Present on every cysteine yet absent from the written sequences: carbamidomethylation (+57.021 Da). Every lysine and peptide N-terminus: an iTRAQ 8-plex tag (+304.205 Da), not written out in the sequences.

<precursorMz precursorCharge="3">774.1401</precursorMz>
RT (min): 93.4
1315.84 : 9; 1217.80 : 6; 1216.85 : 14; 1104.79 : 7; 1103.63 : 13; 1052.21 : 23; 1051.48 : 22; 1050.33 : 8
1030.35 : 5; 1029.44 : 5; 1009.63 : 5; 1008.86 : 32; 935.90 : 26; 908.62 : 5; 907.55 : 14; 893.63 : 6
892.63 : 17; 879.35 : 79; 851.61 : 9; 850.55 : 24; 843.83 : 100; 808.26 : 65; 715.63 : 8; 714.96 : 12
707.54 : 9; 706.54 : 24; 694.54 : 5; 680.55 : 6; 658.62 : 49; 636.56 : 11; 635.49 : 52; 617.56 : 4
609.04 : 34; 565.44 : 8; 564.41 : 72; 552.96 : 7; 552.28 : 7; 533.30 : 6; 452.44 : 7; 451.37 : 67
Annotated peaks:
451.37  y1
564.41  y2
635.49  y3
706.54  y4
892.63  y6
533.30  b2
680.55  b3
850.55  b5
907.55  b6
1103.63  b8
552.28  b8++
1216.85  b9
609.04  b9++
1315.84  b10
658.62  b10++
714.96  b11++
808.26  b13++
843.83  b14++
879.35  b15++
935.90  b16++
617.56  y3-H2O
452.44  y1 iso1
565.44  y2 iso1
636.56  y3 iso1
851.61  b5 iso1
893.63  y6 iso1
908.62  b6 iso1
Peptide call: DIFGLGPVLVLDAAALK (99%)
Elemental formula: C95[13C]14H182N24[15N]2O28
Share of listed intensity explained: 84%
From protein: Interferon-related developmental regulator 2 (Ifrd2, Q0ZFS6)
Neutral mass: 2319.398 Da
Stretches of unproven order: D1-I2, G4-L5, P7-V8, D12-A13

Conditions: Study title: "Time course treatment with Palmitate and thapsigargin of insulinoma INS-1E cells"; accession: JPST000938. Organism: Rattus rattus. Recorded for this sample: material: INS-1E insulinoma cells; strain: INS-1E. For digestion, trypsin was used. The instrument in this experiment was LTQ Orbitrap Velos; ions were fragmented by CID. Fragment m/z values are accurate only to about 0.5.